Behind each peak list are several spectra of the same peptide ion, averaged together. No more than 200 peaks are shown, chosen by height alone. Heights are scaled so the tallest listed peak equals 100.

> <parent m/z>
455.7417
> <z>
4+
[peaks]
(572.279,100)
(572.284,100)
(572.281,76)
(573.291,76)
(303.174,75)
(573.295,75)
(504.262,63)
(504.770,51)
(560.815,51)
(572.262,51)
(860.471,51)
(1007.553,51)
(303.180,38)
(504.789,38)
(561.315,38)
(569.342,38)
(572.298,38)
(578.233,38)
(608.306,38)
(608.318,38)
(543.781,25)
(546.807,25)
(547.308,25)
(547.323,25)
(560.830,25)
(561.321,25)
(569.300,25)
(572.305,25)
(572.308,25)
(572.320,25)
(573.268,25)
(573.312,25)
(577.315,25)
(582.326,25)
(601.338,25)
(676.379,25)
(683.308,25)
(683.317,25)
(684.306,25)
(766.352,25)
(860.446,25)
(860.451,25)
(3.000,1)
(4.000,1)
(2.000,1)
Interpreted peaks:
303.180: y2
572.279: y5
860.471: b8
1007.553: b9
504.262: b9^2
560.815: b10^2
683.308: y6-17
504.770: b9^2 iso1
561.315: b10^2 iso1
561.321: b10^2 iso1
Best match: KLPHPEGTFLQPGDQR (prob. 90%)
Mods: none; Chemical formula: C81H126N24O24; Theoretical neutral mass: 1818.9377 Da; Explained intensity: 29%; Cleavages seen: 5 of 15

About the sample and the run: Sample from Zea mays. The data were collected using CID fragmentation.